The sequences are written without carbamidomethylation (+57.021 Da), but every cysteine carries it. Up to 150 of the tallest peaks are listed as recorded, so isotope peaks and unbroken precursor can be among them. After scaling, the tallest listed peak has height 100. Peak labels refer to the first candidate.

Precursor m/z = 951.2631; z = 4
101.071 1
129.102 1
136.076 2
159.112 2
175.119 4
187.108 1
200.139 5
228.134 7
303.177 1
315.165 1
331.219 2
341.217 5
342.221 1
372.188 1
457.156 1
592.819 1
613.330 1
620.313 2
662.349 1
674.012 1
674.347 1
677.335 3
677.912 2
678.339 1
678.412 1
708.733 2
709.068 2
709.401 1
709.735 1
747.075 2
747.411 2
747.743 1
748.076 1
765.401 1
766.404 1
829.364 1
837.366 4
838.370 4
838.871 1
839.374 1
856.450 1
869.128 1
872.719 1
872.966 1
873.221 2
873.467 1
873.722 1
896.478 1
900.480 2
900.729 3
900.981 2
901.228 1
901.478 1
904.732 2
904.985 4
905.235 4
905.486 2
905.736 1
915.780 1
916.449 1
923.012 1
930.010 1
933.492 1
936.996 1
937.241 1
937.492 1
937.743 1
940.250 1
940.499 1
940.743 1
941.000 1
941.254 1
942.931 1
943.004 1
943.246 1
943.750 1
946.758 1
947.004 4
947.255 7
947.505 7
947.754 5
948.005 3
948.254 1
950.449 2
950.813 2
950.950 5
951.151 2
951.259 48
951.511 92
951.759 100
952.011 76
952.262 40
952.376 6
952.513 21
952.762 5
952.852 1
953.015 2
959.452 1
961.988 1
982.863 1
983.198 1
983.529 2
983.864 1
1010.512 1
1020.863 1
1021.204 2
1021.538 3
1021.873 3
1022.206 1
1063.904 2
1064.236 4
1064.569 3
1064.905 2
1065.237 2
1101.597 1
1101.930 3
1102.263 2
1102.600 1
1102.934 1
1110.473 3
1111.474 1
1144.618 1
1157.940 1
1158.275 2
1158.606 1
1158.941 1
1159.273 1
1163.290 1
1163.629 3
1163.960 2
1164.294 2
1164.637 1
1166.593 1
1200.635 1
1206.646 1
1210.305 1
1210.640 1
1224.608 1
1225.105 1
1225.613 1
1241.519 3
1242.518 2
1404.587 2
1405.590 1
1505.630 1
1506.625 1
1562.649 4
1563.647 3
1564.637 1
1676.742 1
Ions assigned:
175.119 → y(1) +R
331.219 → y(2) +R
677.912 → y(11)++
708.733 → y(18)+++
747.075 → y(19)+++ +D
982.863 → y(25)+++
1021.204 → y(26)+++ +D
1063.904 → y(27)+++ +K
1101.597 → y(28)+++ +L
1163.290 → y(30)+++ +GQ
872.719 → y(30)++++
904.732 → y(31)++++ +Q
187.108 → b(2) +SV
315.165 → b(3) +Q
372.188 → b(4) +G
613.330 → b(6) +QL
856.450 → b(8) +KD
1224.608 → b(22)++
1157.940 → b(31)+++
159.112 → a(2)
946.758 → prec-H2O++++
947.004 → prec-NH3++++
951.259 → prec++++
101.071 → Imm-Q
678.412 → y(11)++ isotope
709.068 → y(18)+++ isotope
709.401 → y(18)+++ 2nd isotope
709.735 → y(18)+++ 3rd isotope
747.411 → y(19)+++ isotope
747.743 → y(19)+++ 2nd isotope
748.076 → y(19)+++ 3rd isotope
872.966 → y(30)++++ isotope
873.221 → y(30)++++ 2nd isotope
873.467 → y(30)++++ 3rd isotope
904.985 → y(31)++++ isotope
905.235 → y(31)++++ 2nd isotope
905.486 → y(31)++++ 3rd isotope
947.255 → prec-NH3++++ isotope
947.505 → prec-NH3++++ 2nd isotope
947.754 → prec-NH3++++ 3rd isotope
951.511 → prec++++ isotope
951.759 → prec++++ 2nd isotope
952.011 → prec++++ 3rd isotope
983.198 → y(25)+++ isotope
983.529 → y(25)+++ 2nd isotope
983.864 → y(25)+++ 3rd isotope
1021.538 → y(26)+++ isotope
1021.873 → y(26)+++ 2nd isotope
1022.206 → y(26)+++ 3rd isotope
1064.236 → y(27)+++ isotope
1064.569 → y(27)+++ 2nd isotope
1064.905 → y(27)+++ 3rd isotope
1101.930 → y(28)+++ isotope
1102.263 → y(28)+++ 2nd isotope
1102.600 → y(28)+++ 3rd isotope
1158.275 → b(31)+++ isotope
1158.606 → b(31)+++ 2nd isotope
1158.941 → b(31)+++ 3rd isotope
1163.629 → y(30)+++ isotope
1163.960 → y(30)+++ 2nd isotope
1164.294 → y(30)+++ 3rd isotope
1225.105 → b(22)++ isotope
1225.613 → b(22)++ 2nd isotope
Ranking:
#1 SVQGQLKDTQLHLDDALRGQEDLKEQLAIVERR [fairly high]
Mods: none; Precursor error: +2.6 ppm; Intensity explained: 69%; Bonds covered: 12 of 32; Protein: Myosin-3 (MYH3, P11055); Neutral mass: 3801.023 Da; Residues the ladder does not order: S1-V2, T9-D14, A16-D22, L23-E31

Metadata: The sample was taken from Homo sapiens. Sample details: method: strong cation exchange fractionation; extract: strong cation exchange peptide fraction; fraction: SCX fraction X. Proteolytic enzyme: trypsin. The peptide ions were fragmented by HCD.